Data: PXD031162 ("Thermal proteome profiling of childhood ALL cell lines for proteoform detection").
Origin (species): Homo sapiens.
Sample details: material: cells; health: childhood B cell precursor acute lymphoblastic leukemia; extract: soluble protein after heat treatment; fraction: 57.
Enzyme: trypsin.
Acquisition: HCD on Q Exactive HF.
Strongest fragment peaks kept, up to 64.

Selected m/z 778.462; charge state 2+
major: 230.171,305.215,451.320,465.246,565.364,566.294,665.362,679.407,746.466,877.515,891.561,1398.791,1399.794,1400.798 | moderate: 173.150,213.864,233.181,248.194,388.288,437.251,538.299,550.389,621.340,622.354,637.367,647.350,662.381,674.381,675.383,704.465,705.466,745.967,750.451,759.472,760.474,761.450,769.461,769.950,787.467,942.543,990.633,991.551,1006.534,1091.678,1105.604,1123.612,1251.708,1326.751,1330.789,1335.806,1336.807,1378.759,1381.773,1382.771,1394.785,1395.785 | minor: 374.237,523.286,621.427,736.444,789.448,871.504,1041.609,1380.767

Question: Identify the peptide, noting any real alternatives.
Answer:
- (tmtpro)-C(cam)TVIVNNK(tmtpro) - 99%

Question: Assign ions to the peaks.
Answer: tag ion 305.22, a1 437.25, y1 451.32, b1 465.25, a2 538.30, y2 565.36, b2 566.29, a3 637.37, b3-H2O 647.35, y3-NH3 662.38, b3 665.36, y3 679.41, y4-NH3 761.45, p-H2O^2 769.46, p-NH3^2 769.95, b5 877.52, y5 891.56, y6 990.63, b6 991.55, y7 1091.68, b7 1105.60

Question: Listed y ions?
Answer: y1, y2, y3, y5, y6 and y7.

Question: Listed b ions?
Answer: b1, b2, b3, b5, b6 and b7.

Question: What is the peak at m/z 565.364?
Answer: The annotation at m/z 565.364 is y2, which stands for the last 2 residues (NK), charge 1+.

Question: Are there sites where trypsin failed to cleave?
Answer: Zero missed sites.